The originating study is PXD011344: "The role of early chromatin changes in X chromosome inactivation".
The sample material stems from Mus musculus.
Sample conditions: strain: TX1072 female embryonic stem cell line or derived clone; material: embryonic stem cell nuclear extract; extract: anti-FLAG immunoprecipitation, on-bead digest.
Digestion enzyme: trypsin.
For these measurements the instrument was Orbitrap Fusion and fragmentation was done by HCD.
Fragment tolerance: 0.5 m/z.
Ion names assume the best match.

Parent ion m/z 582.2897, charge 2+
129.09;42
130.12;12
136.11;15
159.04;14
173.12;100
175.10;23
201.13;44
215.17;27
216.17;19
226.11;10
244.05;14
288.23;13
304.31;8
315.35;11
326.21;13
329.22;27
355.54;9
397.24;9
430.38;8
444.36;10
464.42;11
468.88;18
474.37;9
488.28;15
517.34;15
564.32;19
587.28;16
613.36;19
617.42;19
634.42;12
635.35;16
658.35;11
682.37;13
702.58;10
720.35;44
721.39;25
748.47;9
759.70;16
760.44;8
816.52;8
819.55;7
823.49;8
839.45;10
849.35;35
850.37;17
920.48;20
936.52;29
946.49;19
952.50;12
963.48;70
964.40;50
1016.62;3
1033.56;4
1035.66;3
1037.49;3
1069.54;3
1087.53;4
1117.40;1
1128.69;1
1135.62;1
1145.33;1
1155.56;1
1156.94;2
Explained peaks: a2 at 173.12, y1 at 175.10, b2 at 201.13, y2 at 288.23, y4 at 488.28, y5 at 617.42, y6 at 720.35, y6 M+1 at 721.39, y7 at 849.35, y7 M+1 at 850.37, y8 at 963.48, y8 M+1 at 964.40
Proposed peptide: SLNECESLLR (near certain, 99%)
Modified residues: none
Formula: C47H82N14O18S
Monoisotopic mass: 1162.5652 Da
Precursor mass error: -0.3 ppm
Matched intensity: 44%
Bond coverage: 7 of 9
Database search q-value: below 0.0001
Source protein: Disks large homolog 5 (Dlg5, E9Q9R9)
Residues: 773-782
Organism: Mus musculus
Precursor neutral mass: 1162.565 Da